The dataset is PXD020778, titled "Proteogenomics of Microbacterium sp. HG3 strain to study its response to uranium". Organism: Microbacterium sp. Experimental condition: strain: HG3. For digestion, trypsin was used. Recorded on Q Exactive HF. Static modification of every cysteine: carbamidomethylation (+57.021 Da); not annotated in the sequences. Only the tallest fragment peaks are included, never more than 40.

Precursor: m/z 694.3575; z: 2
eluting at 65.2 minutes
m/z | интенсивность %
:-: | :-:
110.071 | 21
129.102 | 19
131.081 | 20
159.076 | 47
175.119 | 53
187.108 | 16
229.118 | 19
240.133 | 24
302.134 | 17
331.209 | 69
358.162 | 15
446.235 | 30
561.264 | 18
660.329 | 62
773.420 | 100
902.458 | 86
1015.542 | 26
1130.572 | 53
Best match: ASVDLEIVDDGVR
How sure: 0.99
Other possibilities: n/a
Chemical formula: C58H98N16O23
Theoretical neutral mass: 1386.6991 Da
Matched intensity: 94%
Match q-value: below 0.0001
Order not shown by the fragments: A1-S2, G11-V12
Assignments:
m/z 131.081: a2
m/z 159.076: b2
m/z 175.119: y1
m/z 187.108: int(SV)
m/z 229.118: int(DL)
m/z 240.133: b3-H2O
m/z 302.134: int(SVD)
m/z 331.209: y3
m/z 358.162: int(DLE)
m/z 446.235: y4
m/z 561.264: y5
m/z 660.329: y6
m/z 773.420: y7
m/z 902.458: y8
m/z 1015.542: y9
m/z 1130.572: y10